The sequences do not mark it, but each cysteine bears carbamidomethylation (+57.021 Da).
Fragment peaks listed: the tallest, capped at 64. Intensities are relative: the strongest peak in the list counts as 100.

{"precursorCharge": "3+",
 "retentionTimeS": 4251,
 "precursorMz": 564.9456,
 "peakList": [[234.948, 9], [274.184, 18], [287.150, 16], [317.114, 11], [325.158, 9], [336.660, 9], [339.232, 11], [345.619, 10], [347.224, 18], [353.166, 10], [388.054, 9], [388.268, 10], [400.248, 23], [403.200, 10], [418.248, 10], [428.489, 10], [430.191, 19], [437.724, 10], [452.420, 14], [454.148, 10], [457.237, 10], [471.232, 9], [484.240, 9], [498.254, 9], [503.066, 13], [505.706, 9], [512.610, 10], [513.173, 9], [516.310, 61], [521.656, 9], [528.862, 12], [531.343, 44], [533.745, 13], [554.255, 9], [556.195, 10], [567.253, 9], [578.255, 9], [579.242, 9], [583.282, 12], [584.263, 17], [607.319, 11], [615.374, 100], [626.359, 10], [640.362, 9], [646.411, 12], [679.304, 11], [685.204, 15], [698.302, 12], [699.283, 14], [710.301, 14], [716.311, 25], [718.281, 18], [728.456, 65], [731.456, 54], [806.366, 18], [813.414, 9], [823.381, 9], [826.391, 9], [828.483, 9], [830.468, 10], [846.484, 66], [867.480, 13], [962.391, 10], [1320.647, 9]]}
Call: K[Carbamyl]DLNSDMDSILASLK
Match confidence: long shot
Precursor neutral mass: 1691.815 Da
Ion assignments: 347.224 y3; 531.343 y5; 731.456 y7; 846.484 y8; 716.311 b6; 400.248 y4-H2O; 583.282 b5-H2O; 584.263 b5-NH3; 698.302 b6-H2O; 699.283 b6-NH3; 430.191 DLNS internal

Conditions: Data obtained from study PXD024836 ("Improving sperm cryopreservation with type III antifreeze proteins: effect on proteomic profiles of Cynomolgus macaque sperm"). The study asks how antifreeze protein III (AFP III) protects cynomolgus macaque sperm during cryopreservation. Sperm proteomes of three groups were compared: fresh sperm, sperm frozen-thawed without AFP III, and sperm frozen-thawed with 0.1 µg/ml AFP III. Sample conditions: organism: Macaca fascicularis; material: sperm. The proteins had been digested by trypsin. Source instrument: timsTOF Pro.